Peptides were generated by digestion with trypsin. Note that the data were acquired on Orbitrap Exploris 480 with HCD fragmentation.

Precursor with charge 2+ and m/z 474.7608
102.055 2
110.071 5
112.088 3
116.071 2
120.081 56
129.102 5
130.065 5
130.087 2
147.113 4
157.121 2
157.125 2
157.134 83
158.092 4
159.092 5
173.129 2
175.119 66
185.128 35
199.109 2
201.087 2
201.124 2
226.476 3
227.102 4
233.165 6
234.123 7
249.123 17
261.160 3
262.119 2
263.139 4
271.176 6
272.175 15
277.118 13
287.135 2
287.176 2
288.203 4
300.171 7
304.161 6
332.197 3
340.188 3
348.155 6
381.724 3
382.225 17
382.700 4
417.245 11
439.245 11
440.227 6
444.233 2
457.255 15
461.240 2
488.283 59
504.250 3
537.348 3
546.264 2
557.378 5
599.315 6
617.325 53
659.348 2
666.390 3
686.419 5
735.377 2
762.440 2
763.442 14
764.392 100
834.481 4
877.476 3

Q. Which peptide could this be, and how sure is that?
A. ALFEAIER (confidence 0.99)

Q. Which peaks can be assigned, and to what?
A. 102.055 = immonium E, 112.088 = immonium R-NH3, 120.081 = immonium F, 157.134 = a2+, 158.092 = y1-NH3+, 175.119 = y1+, 185.128 = b2+, 201.087 = internal-EA, 233.165 = internal-LF-CO, 249.123 = internal-FE-CO, 261.160 = internal-LF, 277.118 = internal-FE, 287.135 = y2-NH3+, 304.161 = y2+, 332.197 = b3+, 348.155 = internal-FEA, 382.700 = y6++, 417.245 = y3+, 439.245 = y7++, 461.240 = b4+, 488.283 = y4+, 599.315 = y5-H2O+, 617.325 = y5+, 764.392 = y6+, 877.476 = y7+

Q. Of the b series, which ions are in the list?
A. b2, b3 and b4.

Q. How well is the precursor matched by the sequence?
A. m/z (calc) = 474.7611; error = -0.6 ppm.

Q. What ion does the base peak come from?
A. m/z 764.392: y6+, the last 6 residues (FEAIER), charge 1+.